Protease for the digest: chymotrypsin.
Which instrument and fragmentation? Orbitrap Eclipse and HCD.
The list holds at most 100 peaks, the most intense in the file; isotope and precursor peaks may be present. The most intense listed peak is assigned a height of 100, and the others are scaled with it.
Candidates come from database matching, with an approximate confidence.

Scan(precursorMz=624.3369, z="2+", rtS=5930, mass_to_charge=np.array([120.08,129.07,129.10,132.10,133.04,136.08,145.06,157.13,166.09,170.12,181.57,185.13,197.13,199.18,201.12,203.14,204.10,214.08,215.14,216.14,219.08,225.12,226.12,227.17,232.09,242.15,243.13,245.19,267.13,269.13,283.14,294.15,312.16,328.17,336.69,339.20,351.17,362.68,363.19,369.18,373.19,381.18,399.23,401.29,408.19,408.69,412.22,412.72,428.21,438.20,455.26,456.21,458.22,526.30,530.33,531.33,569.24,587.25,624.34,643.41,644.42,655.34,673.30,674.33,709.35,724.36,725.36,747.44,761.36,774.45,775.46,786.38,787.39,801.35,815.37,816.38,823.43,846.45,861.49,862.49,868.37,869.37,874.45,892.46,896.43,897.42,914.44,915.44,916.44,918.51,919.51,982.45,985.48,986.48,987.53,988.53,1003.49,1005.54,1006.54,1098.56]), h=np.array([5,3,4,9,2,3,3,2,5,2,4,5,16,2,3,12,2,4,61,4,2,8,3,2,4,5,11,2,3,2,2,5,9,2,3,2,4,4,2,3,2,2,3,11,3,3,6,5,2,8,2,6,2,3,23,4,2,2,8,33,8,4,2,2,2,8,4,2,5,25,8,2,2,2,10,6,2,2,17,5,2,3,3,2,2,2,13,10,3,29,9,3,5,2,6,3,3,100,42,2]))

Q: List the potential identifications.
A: {"EISGSMIERIL": "confident, 99%"}

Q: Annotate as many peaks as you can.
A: 132.10 y1, 145.06 internal-SG, 201.12 internal-IS, 214.08 internal-SGS-H2O, 215.14 a2, 216.14 a2 isotope, 219.08 internal-SM, 225.12 b2-H2O, 227.17 y2-H2O, 232.09 internal-SGS, 243.13 b2, 245.19 y2, 312.16 b3-H2O, 369.18 b4-H2O, 399.23 internal-IER, 401.29 y3, 456.21 b5-H2O, 530.33 y4, 531.33 y4 isotope, 587.25 b6-H2O, 624.34 p++, 643.41 y5, 644.42 y5 isotope, 774.45 y6, 775.46 y6 isotope, 861.49 y7, 862.49 y7 isotope, 918.51 y8, 919.51 y8 isotope, 985.48 b9-H2O, 986.48 b9-H2O isotope, 987.53 y9-H2O, 988.53 y9-H2O isotope, 1003.49 b9, 1005.54 y9, 1006.54 y9 isotope, 1098.56 b10-H2O